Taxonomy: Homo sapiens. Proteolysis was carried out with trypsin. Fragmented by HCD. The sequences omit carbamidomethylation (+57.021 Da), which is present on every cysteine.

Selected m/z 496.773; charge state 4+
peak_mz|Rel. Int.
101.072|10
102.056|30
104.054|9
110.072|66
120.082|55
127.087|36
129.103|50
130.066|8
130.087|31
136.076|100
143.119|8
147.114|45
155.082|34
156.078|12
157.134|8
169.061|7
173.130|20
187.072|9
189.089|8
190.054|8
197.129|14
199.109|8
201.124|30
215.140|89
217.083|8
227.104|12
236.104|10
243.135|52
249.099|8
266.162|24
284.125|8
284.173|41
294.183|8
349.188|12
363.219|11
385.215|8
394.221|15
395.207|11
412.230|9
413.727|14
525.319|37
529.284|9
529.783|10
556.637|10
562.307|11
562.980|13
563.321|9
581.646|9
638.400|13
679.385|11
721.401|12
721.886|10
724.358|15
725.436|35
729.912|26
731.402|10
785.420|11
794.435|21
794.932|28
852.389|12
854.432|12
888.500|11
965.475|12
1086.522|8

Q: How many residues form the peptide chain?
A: It has 17 residues.

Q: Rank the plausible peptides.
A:
#1 LQ[+0.9840]GPETARELYSILQHK (prob. 99%)

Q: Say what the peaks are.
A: y1 (147.114), y2 (284.173), y3 (412.230), y4 (525.319), y5 (638.400), y6 (725.436), y6^2 (363.219), y7 (888.500), y11^2 (679.385), y12^2 (729.912), y13^2 (794.435), y14^3 (562.307), b2 (243.135), b8 (854.432), y1-18 (129.103), y1-17 (130.087), y2-18 (266.162), y3-18 (394.221), y3-17 (395.207), y12-17^2 (721.401), y13-18^2 (785.420), b9-18 (965.475), a2 (215.140), int(GP-28) (127.087), int(GP) (155.082), int(SI-28) (173.130), int(Q[+0.9840]G) (187.072), int(PE-28) (199.109), int(SI) (201.124), int(PE) (227.104), int(Q[+0.9840]GP) (284.125), Imm-Q (101.072), Imm-E (102.056), Imm-H (110.072), Imm-Y (136.076), y13^2+i (794.932)

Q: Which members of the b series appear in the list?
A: b2 and b8.

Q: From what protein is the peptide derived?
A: Glycerol-3-phosphate dehydrogenase [NAD(+)], cytoplasmic (GPD1, P21695), residues 297 to 313.

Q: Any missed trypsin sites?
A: 1; cleavage was missed after R8.